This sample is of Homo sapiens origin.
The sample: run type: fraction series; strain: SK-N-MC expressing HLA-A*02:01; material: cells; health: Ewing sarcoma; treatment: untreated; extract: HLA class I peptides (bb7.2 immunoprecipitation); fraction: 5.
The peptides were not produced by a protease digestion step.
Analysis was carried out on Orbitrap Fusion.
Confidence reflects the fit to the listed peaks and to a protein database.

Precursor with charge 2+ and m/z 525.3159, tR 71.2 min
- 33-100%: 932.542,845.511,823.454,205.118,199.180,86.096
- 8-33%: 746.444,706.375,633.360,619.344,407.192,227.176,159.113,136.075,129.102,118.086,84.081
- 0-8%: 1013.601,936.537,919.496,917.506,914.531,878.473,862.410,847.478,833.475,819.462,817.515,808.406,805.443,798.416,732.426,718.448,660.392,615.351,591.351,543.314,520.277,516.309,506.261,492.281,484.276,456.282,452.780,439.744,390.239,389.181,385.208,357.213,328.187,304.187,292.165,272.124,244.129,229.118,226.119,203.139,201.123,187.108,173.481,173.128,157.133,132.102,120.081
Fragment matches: K-NH3 immonium 84.081, L/I immonium 86.096, y(1)+ 118.086, Y immonium 136.075, y(2)-H2O+ 187.108, a(2)+ 199.180, internal DL-CO 201.123, y(2)+ 205.118, b(2)+ 227.176, internal DL 229.118, internal KD 244.129, internal YK 292.165, y(3)+ 304.187, internal DLV 328.187, internal KDL 357.213, b(3)+ 390.239, internal YKD 407.192, internal KDLV 456.282, prec-H2O++ 516.309, internal IYKD 520.277, b(5)-H2O+ 615.351, b(5)+ 633.360, y(6)+ 660.392, a(6)+ 718.448, b(6)+ 746.444, y(7)-H2O+ 805.443, a(7)+ 817.515, y(7)+ 823.454, b(7)+ 845.511, b(8)-H2O+ 914.531, b(8)+ 932.542, y(8)+ 936.537
Best match: LIYKDLVSV (confidence 99%)
PTMs: none
Protein's organism: Homo sapiens
Observed mass: 1048.617 Da